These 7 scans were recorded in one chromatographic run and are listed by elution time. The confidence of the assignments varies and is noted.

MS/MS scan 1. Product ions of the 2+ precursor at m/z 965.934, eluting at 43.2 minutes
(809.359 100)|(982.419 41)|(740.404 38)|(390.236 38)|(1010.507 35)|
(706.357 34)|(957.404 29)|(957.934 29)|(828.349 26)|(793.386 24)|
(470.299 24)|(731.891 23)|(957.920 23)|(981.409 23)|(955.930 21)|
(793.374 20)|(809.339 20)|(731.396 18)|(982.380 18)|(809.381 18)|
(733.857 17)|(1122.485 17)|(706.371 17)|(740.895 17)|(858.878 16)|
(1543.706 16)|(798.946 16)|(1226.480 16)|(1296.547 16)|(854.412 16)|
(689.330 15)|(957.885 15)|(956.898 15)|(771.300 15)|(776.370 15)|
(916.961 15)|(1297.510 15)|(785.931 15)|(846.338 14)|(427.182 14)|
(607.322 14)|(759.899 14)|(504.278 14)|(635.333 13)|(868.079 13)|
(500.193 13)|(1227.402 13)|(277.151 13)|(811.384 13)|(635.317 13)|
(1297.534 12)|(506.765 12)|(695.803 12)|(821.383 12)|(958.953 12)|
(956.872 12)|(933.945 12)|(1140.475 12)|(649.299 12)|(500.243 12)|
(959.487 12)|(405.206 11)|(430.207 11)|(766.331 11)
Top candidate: YIIMNADEGDPGAFM[Oxidation]DR
Certainty: very likely
Other candidates: YIIMNADEGDP[Oxidation]GAFMDR, long shot
Elemental formula: C82H123N21O29S2 | Cleavages seen: 7 of 16 | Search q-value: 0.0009
Fragment ions for the first candidate:
(809.359 100) y7|(982.419 41) ?|(740.404 38) ?|(390.236 38) b3|(1010.507 35) ?|
(706.357 34) b6|(957.404 29) precursor-17^2+|(957.934 29) ?|(828.349 26) ?|(793.386 24) a7|
(470.299 24) ?|(731.891 23) ?|(957.920 23) ?|(981.409 23) y9|(955.930 21) ?|
(793.374 20) ?|(809.339 20) ?|(731.396 18) ?|(982.380 18) ?|(809.381 18) ?|
(733.857 17) ?|(1122.485 17) b10|(706.371 17) ?|(740.895 17) ?|(858.878 16) ?|
(1543.706 16) ?|(798.946 16) ?|(1226.480 16) ?|(1296.547 16) ?|(854.412 16) ?|
(689.330 15) b6-17|(957.885 15) ?|(956.898 15) precursor-18^2+|(771.300 15) y14^2+|(776.370 15) ?|
(916.961 15) ?|(1297.510 15) ?|(785.931 15) ?|(846.338 14) ?|(427.182 14) ?|
(607.322 14) a5|(759.899 14) ?|(504.278 14) ?|(635.333 13) ?|(868.079 13) ?|
(500.193 13) ?|(1227.402 13) ?|(277.151 13) b2|(811.384 13) ?|(635.317 13) b5|
(1297.534 12) ?|(506.765 12) ?|(695.803 12) ?|(821.383 12) b7|(958.953 12) ?|
(956.872 12) ?|(933.945 12) ?|(1140.475 12) ?|(649.299 12) ?|(500.243 12) ?|
(959.487 12) ?|(405.206 11) ?|(430.207 11) internal IMNA|(766.331 11) ?

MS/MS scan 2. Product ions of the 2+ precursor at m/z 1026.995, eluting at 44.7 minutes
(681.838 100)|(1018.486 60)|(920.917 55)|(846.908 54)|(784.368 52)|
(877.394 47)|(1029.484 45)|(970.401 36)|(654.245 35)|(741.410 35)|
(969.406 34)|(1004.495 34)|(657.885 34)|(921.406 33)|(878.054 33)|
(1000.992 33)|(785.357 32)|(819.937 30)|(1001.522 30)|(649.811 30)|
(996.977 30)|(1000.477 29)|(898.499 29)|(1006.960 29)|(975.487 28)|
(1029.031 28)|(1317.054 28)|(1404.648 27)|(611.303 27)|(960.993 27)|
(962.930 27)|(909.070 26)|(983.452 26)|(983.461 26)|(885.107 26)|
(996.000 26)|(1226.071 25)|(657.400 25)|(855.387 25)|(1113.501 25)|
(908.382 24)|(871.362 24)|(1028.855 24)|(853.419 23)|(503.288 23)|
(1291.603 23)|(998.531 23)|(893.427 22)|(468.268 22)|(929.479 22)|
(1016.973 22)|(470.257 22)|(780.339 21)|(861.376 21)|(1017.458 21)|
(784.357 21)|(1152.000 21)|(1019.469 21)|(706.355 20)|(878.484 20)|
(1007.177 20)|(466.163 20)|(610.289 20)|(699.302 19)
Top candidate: VLSWYDNEASFTHQSIR
Certainty: very likely
Other candidates: none close
Elemental formula: C92H133N25O29 | Cleavages seen: 7 of 16 | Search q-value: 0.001
Fragment ions:
(681.838 100) ?|(1018.486 60) precursor-17^2+|(920.917 55) y15^2+|(846.908 54) ?|(784.368 52) ?|
(877.394 47) y14^2+|(1029.484 45) ?|(970.401 36) ?|(654.245 35) ?|(741.410 35) y6|
(969.406 34) ?|(1004.495 34) ?|(657.885 34) ?|(921.406 33) ?|(878.054 33) ?|
(1000.992 33) ?|(785.357 32) ?|(819.937 30) ?|(1001.522 30) ?|(649.811 30) ?|
(996.977 30) ?|(1000.477 29) ?|(898.499 29) ?|(1006.960 29) ?|(975.487 28) y8|
(1029.031 28) ?|(1317.054 28) ?|(1404.648 27) y12|(611.303 27) ?|(960.993 27) ?|
(962.930 27) ?|(909.070 26) ?|(983.452 26) ?|(983.461 26) ?|(885.107 26) ?|
(996.000 26) ?|(1226.071 25) ?|(657.400 25) ?|(855.387 25) ?|(1113.501 25) ?|
(908.382 24) ?|(871.362 24) ?|(1028.855 24) ?|(853.419 23) ?|(503.288 23) y4|
(1291.603 23) ?|(998.531 23) ?|(893.427 22) ?|(468.268 22) b4-18|(929.479 22) ?|
(1016.973 22) ?|(470.257 22) ?|(780.339 21) ?|(861.376 21) b7-17|(1017.458 21) ?|
(784.357 21) y13^2+|(1152.000 21) ?|(1019.469 21) ?|(706.355 20) ?|(878.484 20) ?|
(1007.177 20) ?|(466.163 20) ?|(610.289 20) ?|(699.302 19) ?

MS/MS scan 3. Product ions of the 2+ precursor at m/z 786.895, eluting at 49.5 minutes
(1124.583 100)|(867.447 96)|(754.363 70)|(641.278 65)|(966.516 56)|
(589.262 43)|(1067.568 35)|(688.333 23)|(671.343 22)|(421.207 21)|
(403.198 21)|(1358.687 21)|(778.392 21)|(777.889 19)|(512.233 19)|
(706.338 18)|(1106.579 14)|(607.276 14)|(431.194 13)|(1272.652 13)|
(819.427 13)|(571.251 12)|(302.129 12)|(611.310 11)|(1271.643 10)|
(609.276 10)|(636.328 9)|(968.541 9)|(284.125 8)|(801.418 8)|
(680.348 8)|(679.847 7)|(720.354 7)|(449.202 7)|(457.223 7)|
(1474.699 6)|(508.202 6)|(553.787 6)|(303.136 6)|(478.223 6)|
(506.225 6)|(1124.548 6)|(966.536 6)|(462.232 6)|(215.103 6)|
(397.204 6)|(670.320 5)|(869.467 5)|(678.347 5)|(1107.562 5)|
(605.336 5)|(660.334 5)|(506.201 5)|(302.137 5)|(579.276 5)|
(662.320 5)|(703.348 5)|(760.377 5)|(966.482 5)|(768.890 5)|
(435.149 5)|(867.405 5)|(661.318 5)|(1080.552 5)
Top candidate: VDSFGTVLIEDSYK
Certainty: near certain
Other candidates: none close
Elemental formula: C71H109N15O25 | Cleavages seen: 10 of 13 | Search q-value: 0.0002
Fragment ions:
(1124.583 100) y10|(867.447 96) y7|(754.363 70) y6|(641.278 65) y5|(966.516 56) y8|
(589.262 43) b6-18|(1067.568 35) y9|(688.333 23) b7-18|(671.343 22) ?|(421.207 21) a4|
(403.198 21) ?|(1358.687 21) y12|(778.392 21) precursor-18^2+ 13C|(777.889 19) precursor-18^2+|(512.233 19) y4|
(706.338 18) b7|(1106.579 14) y10-18|(607.276 14) b6|(431.194 13) b4-18|(1272.652 13) y11 13C|
(819.427 13) b8|(571.251 12) ?|(302.129 12) ?|(611.310 11) ?|(1271.643 10) y11|
(609.276 10) ?|(636.328 9) y11^2+|(968.541 9) ?|(284.125 8) b3-18|(801.418 8) b8-18|
(680.348 8) y12^2+ 13C|(679.847 7) y12^2+|(720.354 7) ?|(449.202 7) b4|(457.223 7) ?|
(1474.699 6) ?|(508.202 6) ?|(553.787 6) y10-18^2+|(303.136 6) ?|(478.223 6) ?|
(506.225 6) b5|(1124.548 6) ?|(966.536 6) ?|(462.232 6) ?|(215.103 6) b2|
(397.204 6) y3|(670.320 5) ?|(869.467 5) ?|(678.347 5) a7|(1107.562 5) y10-17|
(605.336 5) ?|(660.334 5) ?|(506.201 5) ?|(302.137 5) b3|(579.276 5) a6|
(662.320 5) ?|(703.348 5) ?|(760.377 5) ?|(966.482 5) ?|(768.890 5) ?|
(435.149 5) ?|(867.405 5) ?|(661.318 5) ?|(1080.552 5) ?

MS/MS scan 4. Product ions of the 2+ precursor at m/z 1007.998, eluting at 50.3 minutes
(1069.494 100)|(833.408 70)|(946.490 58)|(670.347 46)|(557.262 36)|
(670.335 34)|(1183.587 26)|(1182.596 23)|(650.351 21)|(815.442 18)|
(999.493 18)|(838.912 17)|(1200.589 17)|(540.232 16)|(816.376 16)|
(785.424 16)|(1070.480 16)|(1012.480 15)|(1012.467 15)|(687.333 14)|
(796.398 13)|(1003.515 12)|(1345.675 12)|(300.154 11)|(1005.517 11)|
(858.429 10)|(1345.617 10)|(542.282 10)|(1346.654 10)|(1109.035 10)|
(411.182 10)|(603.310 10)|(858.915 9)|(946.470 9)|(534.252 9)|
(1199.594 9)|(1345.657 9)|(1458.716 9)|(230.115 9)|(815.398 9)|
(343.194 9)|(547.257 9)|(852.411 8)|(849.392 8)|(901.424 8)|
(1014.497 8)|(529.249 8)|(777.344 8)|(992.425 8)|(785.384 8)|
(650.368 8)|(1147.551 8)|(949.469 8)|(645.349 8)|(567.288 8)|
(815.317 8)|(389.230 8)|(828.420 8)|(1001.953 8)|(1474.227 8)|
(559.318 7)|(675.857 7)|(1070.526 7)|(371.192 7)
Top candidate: GEIQELYIGESNYC[Carbamidomethyl]LVK
Certainty: very likely
Other candidates: none close
Elemental formula: C89H139N21O30S | Cleavages seen: 7 of 16 | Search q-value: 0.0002
Fragment ions:
(1069.494 100) y9|(833.408 70) b7|(946.490 58) b8|(670.347 46) ?|(557.262 36) b5|
(670.335 34) b6|(1183.587 26) ?|(1182.596 23) y10|(650.351 21) ?|(815.442 18) ?|
(999.493 18) precursor-17^2+|(838.912 17) ?|(1200.589 17) ?|(540.232 16) b5-17|(816.376 16) b7-17|
(785.424 16) ?|(1070.480 16) ?|(1012.480 15) y8|(1012.467 15) ?|(687.333 14) ?|
(796.398 13) y6|(1003.515 12) b9|(1345.675 12) ?|(300.154 11) b3|(1005.517 11) ?|
(858.429 10) y14^2+|(1345.617 10) ?|(542.282 10) ?|(1346.654 10) y11 13C|(1109.035 10) ?|
(411.182 10) b4-17|(603.310 10) ?|(858.915 9) ?|(946.470 9) ?|(534.252 9) ?|
(1199.594 9) ?|(1345.657 9) y11|(1458.716 9) y12|(230.115 9) ?|(815.398 9) b7-18|
(343.194 9) ?|(547.257 9) ?|(852.411 8) ?|(849.392 8) ?|(901.424 8) ?|
(1014.497 8) ?|(529.249 8) ?|(777.344 8) ?|(992.425 8) ?|(785.384 8) y13-18^2+|
(650.368 8) ?|(1147.551 8) ?|(949.469 8) ?|(645.349 8) ?|(567.288 8) ?|
(815.317 8) ?|(389.230 8) ?|(828.420 8) ?|(1001.953 8) ?|(1474.227 8) ?|
(559.318 7) ?|(675.857 7) ?|(1070.526 7) ?|(371.192 7) internal EIQ

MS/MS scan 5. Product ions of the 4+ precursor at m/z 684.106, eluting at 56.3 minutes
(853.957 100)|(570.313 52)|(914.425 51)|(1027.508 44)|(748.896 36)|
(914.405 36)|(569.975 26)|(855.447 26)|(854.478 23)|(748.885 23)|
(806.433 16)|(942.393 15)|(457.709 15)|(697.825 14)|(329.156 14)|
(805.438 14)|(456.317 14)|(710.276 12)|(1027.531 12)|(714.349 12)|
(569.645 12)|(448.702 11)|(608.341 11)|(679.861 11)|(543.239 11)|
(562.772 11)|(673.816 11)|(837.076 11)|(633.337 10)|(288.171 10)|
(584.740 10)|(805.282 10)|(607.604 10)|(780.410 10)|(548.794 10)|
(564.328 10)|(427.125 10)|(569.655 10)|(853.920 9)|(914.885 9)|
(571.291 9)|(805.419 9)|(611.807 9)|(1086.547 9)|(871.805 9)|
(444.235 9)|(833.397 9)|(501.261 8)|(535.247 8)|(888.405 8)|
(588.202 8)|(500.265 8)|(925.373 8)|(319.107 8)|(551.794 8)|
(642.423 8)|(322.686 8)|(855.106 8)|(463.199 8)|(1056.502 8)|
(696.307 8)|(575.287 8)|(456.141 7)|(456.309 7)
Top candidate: GIDERVDELPISAYRDDFSVPVLK
Certainty: very likely
Other candidates: none close
Elemental formula: C122H193N31O40 | Cleavages seen: 8 of 23 | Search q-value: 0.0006
Fragment ions:
(853.957 100) y15^2+|(570.313 52) ?|(914.425 51) b8|(1027.508 44) b9|(748.896 36) y13^2+|
(914.405 36) ?|(569.975 26) ?|(855.447 26) ?|(854.478 23) ?|(748.885 23) ?|
(806.433 16) ?|(942.393 15) ?|(457.709 15) b8^2+|(697.825 14) ?|(329.156 14) ?|
(805.438 14) y14^2+|(456.317 14) y4|(710.276 12) ?|(1027.531 12) ?|(714.349 12) ?|
(569.645 12) y15^3+|(448.702 11) b8-18^2+|(608.341 11) ?|(679.861 11) precursor-17^4+|(543.239 11) ?|
(562.772 11) b10^2+|(673.816 11) ?|(837.076 11) ?|(633.337 10) ?|(288.171 10) ?|
(584.740 10) ?|(805.282 10) ?|(607.604 10) ?|(780.410 10) ?|(548.794 10) ?|
(564.328 10) ?|(427.125 10) ?|(569.655 10) ?|(853.920 9) ?|(914.885 9) ?|
(571.291 9) b5|(805.419 9) ?|(611.807 9) ?|(1086.547 9) ?|(871.805 9) ?|
(444.235 9) ?|(833.397 9) ?|(501.261 8) y9-18^2+|(535.247 8) ?|(888.405 8) ?|
(588.202 8) ?|(500.265 8) ?|(925.373 8) ?|(319.107 8) ?|(551.794 8) ?|
(642.423 8) y6|(322.686 8) ?|(855.106 8) y22^3+|(463.199 8) ?|(1056.502 8) ?|
(696.307 8) ?|(575.287 8) ?|(456.141 7) ?|(456.309 7) ?

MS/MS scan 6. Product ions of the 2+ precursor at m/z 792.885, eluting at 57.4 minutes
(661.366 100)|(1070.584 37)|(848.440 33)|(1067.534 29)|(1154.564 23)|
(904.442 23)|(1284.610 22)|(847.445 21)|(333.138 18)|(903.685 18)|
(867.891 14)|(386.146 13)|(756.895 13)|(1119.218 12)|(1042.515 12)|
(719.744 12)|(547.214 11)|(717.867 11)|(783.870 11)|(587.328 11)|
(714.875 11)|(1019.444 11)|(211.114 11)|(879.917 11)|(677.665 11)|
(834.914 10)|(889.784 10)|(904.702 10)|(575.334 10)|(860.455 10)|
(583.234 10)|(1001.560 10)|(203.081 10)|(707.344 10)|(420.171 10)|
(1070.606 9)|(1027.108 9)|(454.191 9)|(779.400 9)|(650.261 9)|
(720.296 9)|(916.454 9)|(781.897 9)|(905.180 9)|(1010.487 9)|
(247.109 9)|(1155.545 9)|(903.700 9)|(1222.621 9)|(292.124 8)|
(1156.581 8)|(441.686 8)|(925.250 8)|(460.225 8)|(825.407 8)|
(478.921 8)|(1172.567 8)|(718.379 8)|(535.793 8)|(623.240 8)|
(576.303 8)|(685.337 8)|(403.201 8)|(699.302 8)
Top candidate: MAVESGYWPLFER
Certainty: very likely
Other candidates: none close
Elemental formula: C74H105N17O20S | Cleavages seen: 4 of 12 | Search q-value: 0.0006
Fragment ions:
(661.366 100) y5|(1070.584 37) ?|(848.440 33) ?|(1067.534 29) y8|(1154.564 23) y9|
(904.442 23) ?|(1284.610 22) ?|(847.445 21) y6|(333.138 18) ?|(903.685 18) ?|
(867.891 14) ?|(386.146 13) ?|(756.895 13) ?|(1119.218 12) ?|(1042.515 12) ?|
(719.744 12) ?|(547.214 11) ?|(717.867 11) ?|(783.870 11) precursor-18^2+|(587.328 11) ?|
(714.875 11) ?|(1019.444 11) ?|(211.114 11) ?|(879.917 11) ?|(677.665 11) ?|
(834.914 10) ?|(889.784 10) ?|(904.702 10) ?|(575.334 10) ?|(860.455 10) ?|
(583.234 10) ?|(1001.560 10) ?|(203.081 10) ?|(707.344 10) ?|(420.171 10) ?|
(1070.606 9) ?|(1027.108 9) ?|(454.191 9) ?|(779.400 9) ?|(650.261 9) ?|
(720.296 9) b7-18|(916.454 9) ?|(781.897 9) ?|(905.180 9) ?|(1010.487 9) ?|
(247.109 9) ?|(1155.545 9) ?|(903.700 9) ?|(1222.621 9) ?|(292.124 8) ?|
(1156.581 8) ?|(441.686 8) ?|(925.250 8) ?|(460.225 8) ?|(825.407 8) ?|
(478.921 8) ?|(1172.567 8) ?|(718.379 8) ?|(535.793 8) ?|(623.240 8) ?|
(576.303 8) ?|(685.337 8) ?|(403.201 8) ?|(699.302 8) ?

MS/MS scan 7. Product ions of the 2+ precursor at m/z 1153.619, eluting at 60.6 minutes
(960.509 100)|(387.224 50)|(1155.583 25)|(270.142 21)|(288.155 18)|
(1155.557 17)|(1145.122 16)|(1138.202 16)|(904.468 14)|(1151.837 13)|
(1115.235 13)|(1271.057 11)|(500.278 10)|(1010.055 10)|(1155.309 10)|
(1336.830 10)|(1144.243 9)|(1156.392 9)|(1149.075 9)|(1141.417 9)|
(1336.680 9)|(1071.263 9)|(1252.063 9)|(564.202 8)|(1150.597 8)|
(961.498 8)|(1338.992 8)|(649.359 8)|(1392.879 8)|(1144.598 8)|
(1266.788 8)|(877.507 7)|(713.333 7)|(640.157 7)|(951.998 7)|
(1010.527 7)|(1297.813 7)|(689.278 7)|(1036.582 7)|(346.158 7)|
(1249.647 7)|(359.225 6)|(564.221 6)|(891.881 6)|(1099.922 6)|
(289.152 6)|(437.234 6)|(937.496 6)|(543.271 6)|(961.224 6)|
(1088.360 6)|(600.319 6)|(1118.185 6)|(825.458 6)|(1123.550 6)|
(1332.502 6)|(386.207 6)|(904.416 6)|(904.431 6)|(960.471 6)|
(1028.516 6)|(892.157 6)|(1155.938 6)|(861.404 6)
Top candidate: STVVPGTSLNTVNVLLEQYSGK
Certainty: toss-up
Other candidates: none close
Fragment ions:
(960.509 100) y18^2+|(387.224 50) b4|(1155.583 25) ?|(270.142 21) b3-18|(288.155 18) b3|
(1155.557 17) ?|(1145.122 16) precursor-17^2+|(1138.202 16) ?|(904.468 14) ?|(1151.837 13) ?|
(1115.235 13) ?|(1271.057 11) ?|(500.278 10) ?|(1010.055 10) y19^2+|(1155.309 10) ?|
(1336.830 10) ?|(1144.243 9) ?|(1156.392 9) ?|(1149.075 9) ?|(1141.417 9) ?|
(1336.680 9) ?|(1071.263 9) ?|(1252.063 9) ?|(564.202 8) ?|(1150.597 8) y10|
(961.498 8) ?|(1338.992 8) ?|(649.359 8) ?|(1392.879 8) ?|(1144.598 8) precursor-18^2+|
(1266.788 8) ?|(877.507 7) ?|(713.333 7) ?|(640.157 7) ?|(951.998 7) y18-17^2+|
(1010.527 7) ?|(1297.813 7) ?|(689.278 7) ?|(1036.582 7) y9|(346.158 7) ?|
(1249.647 7) ?|(359.225 6) ?|(564.221 6) ?|(891.881 6) ?|(1099.922 6) ?|
(289.152 6) ?|(437.234 6) ?|(937.496 6) y8|(543.271 6) ?|(961.224 6) ?|
(1088.360 6) ?|(600.319 6) ?|(1118.185 6) ?|(825.458 6) ?|(1123.550 6) ?|
(1332.502 6) ?|(386.207 6) ?|(904.416 6) ?|(904.431 6) ?|(960.471 6) ?|
(1028.516 6) ?|(892.157 6) ?|(1155.938 6) ?|(861.404 6) ?

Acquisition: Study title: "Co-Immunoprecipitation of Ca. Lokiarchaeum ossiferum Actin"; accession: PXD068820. Sample origin: Candidatus Lokiarchaeum ossiferum. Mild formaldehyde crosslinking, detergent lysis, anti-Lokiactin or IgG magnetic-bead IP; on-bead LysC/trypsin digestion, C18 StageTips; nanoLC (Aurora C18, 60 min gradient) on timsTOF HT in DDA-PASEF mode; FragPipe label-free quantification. Sample conditions: material: formaldehyde-crosslinked cell lysate; treatment: IgG beads (control); extract: immunoprecipitation, on-bead digest. Cleaved with trypsin. Acquisition was done on timsTOF HT.